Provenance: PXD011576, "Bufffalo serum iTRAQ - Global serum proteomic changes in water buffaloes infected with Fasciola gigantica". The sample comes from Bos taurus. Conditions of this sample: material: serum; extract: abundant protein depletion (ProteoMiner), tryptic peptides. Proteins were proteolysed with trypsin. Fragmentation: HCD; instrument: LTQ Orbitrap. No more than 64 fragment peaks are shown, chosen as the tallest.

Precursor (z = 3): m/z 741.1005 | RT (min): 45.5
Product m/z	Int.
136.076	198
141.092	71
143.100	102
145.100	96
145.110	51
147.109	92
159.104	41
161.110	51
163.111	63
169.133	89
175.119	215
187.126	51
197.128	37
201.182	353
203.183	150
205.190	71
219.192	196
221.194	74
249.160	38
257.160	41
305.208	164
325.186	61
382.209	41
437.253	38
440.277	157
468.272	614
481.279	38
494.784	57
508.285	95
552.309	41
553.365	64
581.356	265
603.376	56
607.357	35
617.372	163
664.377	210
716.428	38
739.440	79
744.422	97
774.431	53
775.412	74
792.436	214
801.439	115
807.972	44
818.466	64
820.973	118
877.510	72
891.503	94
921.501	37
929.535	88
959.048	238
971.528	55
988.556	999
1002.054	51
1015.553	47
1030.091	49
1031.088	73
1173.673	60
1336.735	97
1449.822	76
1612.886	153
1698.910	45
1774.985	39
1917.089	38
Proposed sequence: (+304.21)-YIYGK(+304.21)PVQGVAYVR
Estimated probability: 99%
Close rivals: none found
PTMs: an iTRAQ 8-plex tag on the N-terminus and an iTRAQ 8-plex tag on K5
Formula: C91[13C]14H165N25[15N]2O25
Monoisotopic mass: 2220.2880 Da
Precursor mass error: -3.8 ppm
Cleavages seen: 12 of 13
Measured neutral mass: 2220.280 Da
Order taken from the database: Y12-V13
Labelled peaks:
ion	m/z
y9	988.556
b1	468.272
b2	581.356
y1	175.119
y7	792.436
y6	664.377
imm Y	136.076
b5²⁺	617.372
a1	440.277
y12²⁺	820.973
b4	801.439
b3	744.422
y4	508.285
y8	891.503
int(PV-CO)	169.133
y11²⁺	739.440
y7-NH3	775.412
y13²⁺	877.510
a2	553.365
int(PVQ)	325.186
y9²⁺	494.784
y9-NH3	971.528
b9²⁺	807.972
int(PVQG)	382.209
y2-NH3	257.160
int(PVQGVA)	552.309
y3	437.253
int(PVQGV)	481.279
a3	716.428
int(PV)	197.128
y5	607.357